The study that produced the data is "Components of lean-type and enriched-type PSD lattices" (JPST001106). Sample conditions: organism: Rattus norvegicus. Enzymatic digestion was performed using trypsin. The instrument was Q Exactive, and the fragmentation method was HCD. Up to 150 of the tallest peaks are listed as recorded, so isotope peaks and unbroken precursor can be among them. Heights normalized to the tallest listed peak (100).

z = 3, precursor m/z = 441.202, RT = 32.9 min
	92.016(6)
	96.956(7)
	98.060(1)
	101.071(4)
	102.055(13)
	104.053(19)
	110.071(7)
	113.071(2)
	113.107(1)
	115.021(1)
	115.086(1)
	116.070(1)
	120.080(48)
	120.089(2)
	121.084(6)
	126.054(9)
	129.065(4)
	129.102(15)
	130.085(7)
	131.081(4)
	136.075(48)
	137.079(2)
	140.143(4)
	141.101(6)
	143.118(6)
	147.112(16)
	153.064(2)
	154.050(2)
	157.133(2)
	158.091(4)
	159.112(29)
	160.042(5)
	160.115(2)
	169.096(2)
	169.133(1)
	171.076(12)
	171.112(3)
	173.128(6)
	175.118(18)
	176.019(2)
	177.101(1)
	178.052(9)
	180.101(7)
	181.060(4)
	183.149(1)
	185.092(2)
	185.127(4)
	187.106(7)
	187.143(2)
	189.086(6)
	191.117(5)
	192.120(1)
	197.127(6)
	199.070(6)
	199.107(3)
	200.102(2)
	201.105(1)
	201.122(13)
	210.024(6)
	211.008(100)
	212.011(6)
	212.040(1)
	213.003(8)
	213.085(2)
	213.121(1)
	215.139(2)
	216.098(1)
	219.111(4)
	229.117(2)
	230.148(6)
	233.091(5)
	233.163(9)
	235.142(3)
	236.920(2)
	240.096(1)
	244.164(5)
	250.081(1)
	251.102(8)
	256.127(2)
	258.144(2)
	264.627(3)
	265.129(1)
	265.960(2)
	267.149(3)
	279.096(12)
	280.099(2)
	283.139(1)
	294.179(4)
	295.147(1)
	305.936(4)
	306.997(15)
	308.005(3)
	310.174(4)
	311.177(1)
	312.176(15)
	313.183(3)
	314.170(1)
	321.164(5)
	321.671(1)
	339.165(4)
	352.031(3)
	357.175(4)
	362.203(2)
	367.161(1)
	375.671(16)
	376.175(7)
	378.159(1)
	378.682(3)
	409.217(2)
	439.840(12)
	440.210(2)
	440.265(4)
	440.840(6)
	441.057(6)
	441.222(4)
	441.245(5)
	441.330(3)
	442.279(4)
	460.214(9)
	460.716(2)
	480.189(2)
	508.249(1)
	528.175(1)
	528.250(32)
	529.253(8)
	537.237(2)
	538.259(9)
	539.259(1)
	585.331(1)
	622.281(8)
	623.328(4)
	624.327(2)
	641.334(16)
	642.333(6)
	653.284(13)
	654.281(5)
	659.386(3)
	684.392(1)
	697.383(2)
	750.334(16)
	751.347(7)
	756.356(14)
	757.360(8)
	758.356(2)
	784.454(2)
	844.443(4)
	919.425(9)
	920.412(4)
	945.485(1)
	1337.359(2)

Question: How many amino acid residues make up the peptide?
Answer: It has 11 residues.

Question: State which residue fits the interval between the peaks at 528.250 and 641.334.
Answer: The distance between the peaks is 113.084, which fits the residue mass of leucine or isoleucine (L/I), 113.084.

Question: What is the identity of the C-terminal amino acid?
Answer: It is arginine (R).

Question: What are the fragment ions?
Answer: 175.118 y_1+; 312.176 y_2+; 528.250 y_4+; 264.627 y_4++; 641.334 y_5+; 321.164 y_5++; 756.356 y_6+; 378.682 y_6++; 919.425 y_7+; 460.214 y_7++; 158.091 y_1-NH3+; 295.147 y_2-NH3+; 623.328 y_5-H2O+; 199.070 b_2-H2O+; 102.055 a_1+; 189.086 a_2+; 110.071 imm H; 136.075 imm Y; 137.079 imm Y isotope; 265.129 y_4++ isotope; 313.183 y_2+ isotope; 460.716 y_7++ isotope; 529.253 y_4+ isotope; 624.327 y_5-H2O+ isotope; 642.333 y_5+ isotope; 757.360 y_6+ isotope; 758.356 y_6+ 2nd isotope

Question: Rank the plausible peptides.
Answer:
1. ESSVYDISEHR [very strong, 99%]

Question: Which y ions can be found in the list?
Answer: y1, y2, y4, y5, y6 and y7.

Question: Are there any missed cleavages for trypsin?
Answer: Count: 0.